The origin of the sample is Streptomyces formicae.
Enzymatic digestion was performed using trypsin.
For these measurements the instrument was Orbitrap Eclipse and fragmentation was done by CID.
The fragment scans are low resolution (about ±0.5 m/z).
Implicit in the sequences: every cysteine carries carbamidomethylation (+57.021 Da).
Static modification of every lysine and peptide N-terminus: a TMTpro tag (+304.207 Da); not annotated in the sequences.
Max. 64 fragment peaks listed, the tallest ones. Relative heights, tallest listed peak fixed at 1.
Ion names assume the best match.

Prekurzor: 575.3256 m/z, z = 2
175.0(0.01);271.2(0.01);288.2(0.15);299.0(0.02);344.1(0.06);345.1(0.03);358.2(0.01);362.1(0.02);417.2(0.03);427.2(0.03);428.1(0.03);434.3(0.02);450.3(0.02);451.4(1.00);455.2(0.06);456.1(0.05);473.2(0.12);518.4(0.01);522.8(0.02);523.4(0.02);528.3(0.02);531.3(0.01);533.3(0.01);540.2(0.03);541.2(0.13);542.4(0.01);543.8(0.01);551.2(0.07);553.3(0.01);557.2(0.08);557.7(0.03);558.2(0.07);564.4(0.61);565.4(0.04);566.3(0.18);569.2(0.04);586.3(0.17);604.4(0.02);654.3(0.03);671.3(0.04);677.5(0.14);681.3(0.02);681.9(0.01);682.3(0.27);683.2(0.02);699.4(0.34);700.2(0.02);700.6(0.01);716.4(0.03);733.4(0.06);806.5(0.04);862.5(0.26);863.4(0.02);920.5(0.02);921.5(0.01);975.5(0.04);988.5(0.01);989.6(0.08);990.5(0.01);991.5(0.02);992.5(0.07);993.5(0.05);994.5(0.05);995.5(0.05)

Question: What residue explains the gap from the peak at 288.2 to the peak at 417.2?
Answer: The two peaks differ by 129.0; this matches glutamate (E), residue mass 129.0.

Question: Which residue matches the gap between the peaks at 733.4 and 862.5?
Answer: Here the gap is 129.1, a match for glutamate (E) with its residue mass of 129.0.

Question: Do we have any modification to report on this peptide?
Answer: No reportable modification.

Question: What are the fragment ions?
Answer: 288.2 y2, 417.2 y3, 716.4 y6, 434.3 b1, 733.4 b4, 862.5 b5, 975.5 b6, 699.4 y6-NH3, 586.3 b3-H2O, 566.3 p-H2O(2+), 700.2 y6-NH3+i, 863.4 b5+i

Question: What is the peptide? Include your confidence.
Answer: EVAEELR (confidence 0.95)